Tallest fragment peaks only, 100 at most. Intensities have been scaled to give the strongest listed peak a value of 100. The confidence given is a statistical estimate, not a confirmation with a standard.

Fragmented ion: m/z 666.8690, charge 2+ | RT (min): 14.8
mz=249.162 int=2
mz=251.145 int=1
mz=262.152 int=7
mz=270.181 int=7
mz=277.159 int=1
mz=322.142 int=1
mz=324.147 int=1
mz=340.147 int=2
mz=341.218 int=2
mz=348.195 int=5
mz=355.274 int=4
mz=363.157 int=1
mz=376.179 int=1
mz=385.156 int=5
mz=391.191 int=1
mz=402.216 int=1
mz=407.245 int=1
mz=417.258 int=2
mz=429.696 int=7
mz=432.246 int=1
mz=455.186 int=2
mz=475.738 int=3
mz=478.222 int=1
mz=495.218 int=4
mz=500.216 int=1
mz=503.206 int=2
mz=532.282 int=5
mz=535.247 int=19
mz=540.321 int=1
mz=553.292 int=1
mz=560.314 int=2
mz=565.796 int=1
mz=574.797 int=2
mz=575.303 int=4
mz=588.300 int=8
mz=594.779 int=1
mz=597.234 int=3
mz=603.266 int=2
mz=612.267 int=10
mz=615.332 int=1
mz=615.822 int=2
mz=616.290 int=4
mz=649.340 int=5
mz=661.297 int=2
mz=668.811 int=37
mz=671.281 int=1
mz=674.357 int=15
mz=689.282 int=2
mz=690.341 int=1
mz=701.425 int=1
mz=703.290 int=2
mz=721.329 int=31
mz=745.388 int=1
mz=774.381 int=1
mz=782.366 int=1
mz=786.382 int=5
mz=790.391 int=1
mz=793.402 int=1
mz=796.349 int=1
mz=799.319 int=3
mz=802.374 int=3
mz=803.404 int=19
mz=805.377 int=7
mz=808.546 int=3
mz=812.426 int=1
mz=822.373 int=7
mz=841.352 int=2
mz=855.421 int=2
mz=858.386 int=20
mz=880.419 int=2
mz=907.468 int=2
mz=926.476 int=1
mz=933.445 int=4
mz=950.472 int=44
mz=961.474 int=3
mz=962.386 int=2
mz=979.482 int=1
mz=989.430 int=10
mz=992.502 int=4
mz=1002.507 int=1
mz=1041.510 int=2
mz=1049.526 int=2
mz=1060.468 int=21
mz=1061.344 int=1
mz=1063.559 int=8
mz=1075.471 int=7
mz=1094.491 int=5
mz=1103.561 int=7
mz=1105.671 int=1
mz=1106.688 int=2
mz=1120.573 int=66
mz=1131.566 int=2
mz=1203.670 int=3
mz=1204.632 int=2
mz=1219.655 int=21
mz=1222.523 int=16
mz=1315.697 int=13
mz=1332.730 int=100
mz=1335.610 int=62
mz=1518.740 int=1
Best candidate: LVGIFENQERK (99%)
Molecular formula: C59H97N17O18
Theoretical neutral mass: 1331.7197 Da
Error: +2.8 ppm
Matched intensity: 42%
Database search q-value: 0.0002
Neutral mass: 1331.723 Da
Assignments:
560.314  y4
674.357  y5
803.404  y6
950.472  y7
475.738  y7²⁺
1063.559  y8
532.282  y8²⁺
1120.573  y9
1219.655  y10
270.181  b3
786.382  y6-NH3
933.445  y7-NH3
1103.561  y9-NH3
1332.730  p

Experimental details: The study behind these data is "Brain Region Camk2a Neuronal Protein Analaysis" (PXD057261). The biological source of the sample is Mus musculus. Camk2a+ excitatory neurons in mice were labelled in vivo with a cell-type-specific BONCAT tool (mutant PheRS expressed under Camk2a-Cre), brain regions were dissected, and labelled nascent proteins were enriched and analysed by LC-MS. These runs compare cortex from a BONCAT transgenic mouse with a wild-type background control to identify labelled neuronal proteins. Sample details: extract: BONCAT-labelled protein enrichment (DBCO beads). Enzyme used for proteolysis: trypsin. The measurements were made on timsTOF Pro.